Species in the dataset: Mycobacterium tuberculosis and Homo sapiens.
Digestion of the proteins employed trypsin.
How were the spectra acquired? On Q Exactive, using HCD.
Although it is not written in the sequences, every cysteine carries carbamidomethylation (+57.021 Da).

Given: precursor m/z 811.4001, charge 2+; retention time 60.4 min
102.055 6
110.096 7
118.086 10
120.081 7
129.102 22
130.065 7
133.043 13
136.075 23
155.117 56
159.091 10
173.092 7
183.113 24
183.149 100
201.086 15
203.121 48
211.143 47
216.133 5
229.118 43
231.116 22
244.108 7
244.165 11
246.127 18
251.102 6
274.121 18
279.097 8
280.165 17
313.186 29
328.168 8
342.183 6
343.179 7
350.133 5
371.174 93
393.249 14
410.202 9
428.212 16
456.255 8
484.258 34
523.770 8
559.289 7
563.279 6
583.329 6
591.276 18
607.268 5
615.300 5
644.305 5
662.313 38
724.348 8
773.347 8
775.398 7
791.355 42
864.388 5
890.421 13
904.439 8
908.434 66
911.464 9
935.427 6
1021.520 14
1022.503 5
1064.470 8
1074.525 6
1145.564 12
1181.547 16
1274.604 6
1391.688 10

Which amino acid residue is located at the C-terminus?
V = valine.

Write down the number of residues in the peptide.
The peptide has 14 residues.

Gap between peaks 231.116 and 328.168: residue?
Difference 97.052, in line with proline (P) (residue mass 97.053).

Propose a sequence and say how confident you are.
VMPICLPSKDYAEV [99%]

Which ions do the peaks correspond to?
immonium E 102.06
y1 118.09
immonium C(cam) 133.04
immonium Y 136.08
a2 203.12
y2-H2O 229.12
b2 231.12
int. PSK 313.19
b3 328.17
int. MPI 342.18
int. DYA 350.13
int. PIC 371.17
int. PSKD 428.21
int. PICL 484.26
y10^2+ 591.28
b11-NH3^2+ 644.31
int. PSKDYA 662.31
y6 724.35
y8-H2O 890.42
y8 908.43
y9 1021.52
y10 1181.55
y12 1391.69

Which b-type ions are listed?
b2 and b3.

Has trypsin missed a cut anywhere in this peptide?
1: after K9.